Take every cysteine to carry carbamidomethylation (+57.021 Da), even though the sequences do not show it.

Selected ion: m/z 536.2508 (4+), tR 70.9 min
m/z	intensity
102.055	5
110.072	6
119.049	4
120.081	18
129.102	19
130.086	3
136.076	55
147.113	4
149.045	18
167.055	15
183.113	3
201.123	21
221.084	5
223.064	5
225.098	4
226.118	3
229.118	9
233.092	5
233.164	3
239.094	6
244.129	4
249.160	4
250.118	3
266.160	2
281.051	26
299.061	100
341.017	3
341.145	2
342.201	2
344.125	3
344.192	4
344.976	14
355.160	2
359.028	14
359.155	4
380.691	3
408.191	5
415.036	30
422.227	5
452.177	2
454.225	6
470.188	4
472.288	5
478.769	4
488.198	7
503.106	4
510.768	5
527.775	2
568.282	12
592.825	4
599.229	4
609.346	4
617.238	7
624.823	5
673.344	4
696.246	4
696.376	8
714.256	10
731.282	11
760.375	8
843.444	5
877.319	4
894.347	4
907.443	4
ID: KDDEENYLDLFSHKNM[Oxidation]K (99%)
PTMs: oxidation on M16
Calculated monoisotopic mass: 2140.9735 Da
Precursor error: +0.3 ppm
Cleavages seen: 13 of 16
Source protein: KH domain-containing, RNA-binding, signal transduction-associated protein 1 (KHDRBS1, Q07666)
Protein positions: 139-155
Peak assignments:
  102.055 immonium E
  110.072 immonium H
  120.081 immonium F
  129.102 y(1)-H2O
  130.086 y(1)-NH3
  136.076 immonium Y
  147.113 y(1)
  226.118 b(2)-H2O
  244.129 b(2)
  341.145 b(3)-H2O
  342.201 int. LDL
  344.192 y(3)-CH4SO
  359.155 b(3)
  380.691 y(6)^2
  408.191 y(3)
  422.227 y(7)-CH4SO^2
  454.225 y(7)^2
  470.188 b(4)-H2O
  472.288 y(4)-CH4SO
  478.769 y(8)-CH4SO^2
  488.198 b(4)
  510.768 y(8)^2
  568.282 y(9)^2
  592.825 y(10)-CH4SO^2
  599.229 b(5)-H2O
  609.346 y(5)-CH4SO
  617.238 b(5)
  624.823 y(10)^2
  673.344 y(5)
  696.376 y(6)-CH4SO
  714.256 b(6)-NH3
  731.282 b(6)
  760.375 y(6)
  843.444 y(7)-CH4SO
  877.319 b(7)-NH3
  894.347 b(7)
  907.443 y(7)

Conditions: The sample under study is from Homo sapiens. The sample: material: primary fibroblasts; treatment: untreated control; extract: nuclear protein fraction; method: LC-MS/MS Q Exactive, data-dependent, label-free. Proteolysis was carried out with trypsin. Peptide fragmentation: HCD.